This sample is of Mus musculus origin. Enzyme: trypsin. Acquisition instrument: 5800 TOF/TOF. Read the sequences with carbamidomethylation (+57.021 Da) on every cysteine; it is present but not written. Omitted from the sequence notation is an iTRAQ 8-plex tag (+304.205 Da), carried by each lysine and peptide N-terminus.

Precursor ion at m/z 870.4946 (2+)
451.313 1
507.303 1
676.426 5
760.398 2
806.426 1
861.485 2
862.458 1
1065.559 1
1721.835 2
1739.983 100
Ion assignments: 1739.983: prec, 676.426: y3, 861.485: prec-H2O^2+, 507.303: b2, 451.313: y1
Leading candidate: TTHYGSLPQK
Conf.: fairly confident, 90%
Close rivals: none close
Modified residues: only the fixed ones; Formula: C64[13C]14H126N20[15N]2O22; Calculated monoisotopic mass: 1738.9827 Da; Matched intensity: 94%; From protein: Myelin basic protein (Mbp, P04370); Taxon: Mus musculus; Neutral mass: 1738.975 Da; Residues whose order the peaks leave open: T1-T2, H3-L7, P8-Q9